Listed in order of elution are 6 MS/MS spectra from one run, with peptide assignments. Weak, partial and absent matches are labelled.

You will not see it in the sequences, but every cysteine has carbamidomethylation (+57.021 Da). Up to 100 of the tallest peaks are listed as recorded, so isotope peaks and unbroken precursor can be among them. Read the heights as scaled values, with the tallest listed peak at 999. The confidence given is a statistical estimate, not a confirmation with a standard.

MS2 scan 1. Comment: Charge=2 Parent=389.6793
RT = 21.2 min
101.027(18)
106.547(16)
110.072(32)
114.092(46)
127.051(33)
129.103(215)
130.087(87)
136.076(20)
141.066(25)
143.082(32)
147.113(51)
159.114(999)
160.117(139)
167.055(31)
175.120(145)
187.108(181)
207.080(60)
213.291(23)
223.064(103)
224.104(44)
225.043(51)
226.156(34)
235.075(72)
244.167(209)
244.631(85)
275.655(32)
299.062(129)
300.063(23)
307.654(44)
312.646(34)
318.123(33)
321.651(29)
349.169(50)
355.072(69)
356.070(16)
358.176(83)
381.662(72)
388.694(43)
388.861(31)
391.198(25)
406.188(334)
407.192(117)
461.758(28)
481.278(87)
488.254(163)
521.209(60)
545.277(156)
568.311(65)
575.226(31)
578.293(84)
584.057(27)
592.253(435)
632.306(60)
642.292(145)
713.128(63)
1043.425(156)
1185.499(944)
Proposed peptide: SVADACR
Probability correct: 0.65
Peak annotations:
159.114: a2
592.253: y5
406.188: y3
187.108: b2
175.120: y1
160.117: a2 isotope
407.192: y3 isotope
521.209: y4
318.123: y2-NH3
575.226: y5-NH3

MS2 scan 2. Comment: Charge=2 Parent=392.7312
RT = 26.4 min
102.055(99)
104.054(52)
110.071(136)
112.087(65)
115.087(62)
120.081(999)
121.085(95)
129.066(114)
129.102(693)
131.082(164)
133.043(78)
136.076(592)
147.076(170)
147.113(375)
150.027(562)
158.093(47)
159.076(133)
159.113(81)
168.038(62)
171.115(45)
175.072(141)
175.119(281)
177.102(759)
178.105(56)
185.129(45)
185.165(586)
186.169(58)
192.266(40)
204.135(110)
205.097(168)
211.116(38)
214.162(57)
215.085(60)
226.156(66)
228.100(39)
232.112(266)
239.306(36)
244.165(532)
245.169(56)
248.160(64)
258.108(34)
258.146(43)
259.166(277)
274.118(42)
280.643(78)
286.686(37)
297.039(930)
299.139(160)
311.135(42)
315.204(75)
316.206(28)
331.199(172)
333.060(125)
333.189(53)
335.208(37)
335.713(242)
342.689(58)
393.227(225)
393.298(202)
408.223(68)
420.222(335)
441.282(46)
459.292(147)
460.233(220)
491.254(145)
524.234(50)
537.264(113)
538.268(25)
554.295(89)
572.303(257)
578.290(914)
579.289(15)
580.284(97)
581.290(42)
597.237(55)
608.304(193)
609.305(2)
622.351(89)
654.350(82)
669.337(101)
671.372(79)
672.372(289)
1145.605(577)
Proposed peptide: LVEQAPK
Probability correct: 0.85
Mass error: -1.5 ppm; Bonds covered: 5 of 6; Organism: Drosophila melanogaster
Peak annotations:
129.102: y1-H2O
185.165: a2
244.165: y2
147.113: y1
572.303: y5
102.055: imm(E)
554.295: y5-H2O
654.350: y6-NH3
671.372: y6
315.204: y3
226.156: y2-H2O
186.169: a2 isotope
245.169: y2 isotope
316.206: y3 isotope

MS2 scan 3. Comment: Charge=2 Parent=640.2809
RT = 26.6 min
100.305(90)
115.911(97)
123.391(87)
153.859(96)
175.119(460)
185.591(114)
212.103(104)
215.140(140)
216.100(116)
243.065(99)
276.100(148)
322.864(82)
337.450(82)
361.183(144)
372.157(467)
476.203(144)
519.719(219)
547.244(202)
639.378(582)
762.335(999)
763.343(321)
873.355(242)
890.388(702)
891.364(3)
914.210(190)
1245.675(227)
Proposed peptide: ELM[+15.9949]QSQADADR
Probability correct: 0.95
Mass error: -3.0 ppm; Bonds covered: 6 of 10; Organism: Drosophila melanogaster
Peak annotations:
762.335: y7
890.388: y8
372.157: b3-H2O
175.119: y1
763.343: y7 isotope
873.355: y8-NH3
547.244: y5
276.100: int M[+15.9949]Q
476.203: y4
361.183: y3
215.140: a2

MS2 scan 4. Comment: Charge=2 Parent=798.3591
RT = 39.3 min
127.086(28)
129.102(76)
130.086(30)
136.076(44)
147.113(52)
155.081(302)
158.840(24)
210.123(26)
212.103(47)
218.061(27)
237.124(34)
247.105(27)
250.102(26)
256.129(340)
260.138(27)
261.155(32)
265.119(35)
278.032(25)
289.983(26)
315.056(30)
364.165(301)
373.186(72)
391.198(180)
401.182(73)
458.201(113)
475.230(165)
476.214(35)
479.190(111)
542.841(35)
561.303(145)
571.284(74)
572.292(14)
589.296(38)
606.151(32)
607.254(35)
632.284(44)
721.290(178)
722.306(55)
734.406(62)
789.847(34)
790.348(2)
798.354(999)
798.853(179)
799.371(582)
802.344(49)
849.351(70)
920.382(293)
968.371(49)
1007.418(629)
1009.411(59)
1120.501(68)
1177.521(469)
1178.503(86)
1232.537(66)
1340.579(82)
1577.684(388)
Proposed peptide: none found

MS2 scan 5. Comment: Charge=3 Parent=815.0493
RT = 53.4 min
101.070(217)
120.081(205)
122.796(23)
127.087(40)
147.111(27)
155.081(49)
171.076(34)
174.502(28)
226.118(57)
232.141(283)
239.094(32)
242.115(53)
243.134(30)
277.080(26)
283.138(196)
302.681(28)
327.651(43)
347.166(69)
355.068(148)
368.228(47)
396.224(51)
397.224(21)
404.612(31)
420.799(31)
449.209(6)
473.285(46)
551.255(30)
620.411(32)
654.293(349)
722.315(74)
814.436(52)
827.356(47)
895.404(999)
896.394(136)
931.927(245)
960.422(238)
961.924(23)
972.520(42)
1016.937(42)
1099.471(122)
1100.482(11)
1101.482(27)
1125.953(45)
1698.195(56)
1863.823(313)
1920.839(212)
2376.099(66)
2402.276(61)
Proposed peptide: no reliable match

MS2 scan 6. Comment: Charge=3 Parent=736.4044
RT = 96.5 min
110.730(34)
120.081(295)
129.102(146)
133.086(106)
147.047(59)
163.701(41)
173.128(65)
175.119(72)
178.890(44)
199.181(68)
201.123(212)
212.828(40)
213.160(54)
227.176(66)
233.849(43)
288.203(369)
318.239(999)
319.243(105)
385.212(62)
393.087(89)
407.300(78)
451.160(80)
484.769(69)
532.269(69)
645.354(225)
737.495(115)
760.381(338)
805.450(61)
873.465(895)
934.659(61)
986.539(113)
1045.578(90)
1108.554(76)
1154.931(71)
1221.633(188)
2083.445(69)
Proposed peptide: IKEVETFFNLILDIEDLR
Probability correct: 0.90
Mass error: +1.3 ppm; Bonds covered: 8 of 17; Organism: Drosophila melanogaster
Peak annotations:
873.465: y7
288.203: y2
760.381: y6
120.081: imm(F)
645.354: y5
1221.633: b10
986.539: y8
1108.554: b9
175.119: y1
532.269: y4
484.769: y8-H2O++
199.181: int LI-CO
227.176: int LI
385.212: y3-H2O

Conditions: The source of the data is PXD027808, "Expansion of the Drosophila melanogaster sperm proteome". The origin of the sample is Drosophila melanogaster. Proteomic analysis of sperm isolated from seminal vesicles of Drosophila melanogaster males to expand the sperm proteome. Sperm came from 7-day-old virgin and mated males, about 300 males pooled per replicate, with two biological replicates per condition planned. Cleavage enzyme: trypsin. The experiment used Q Exactive as its mass spectrometer.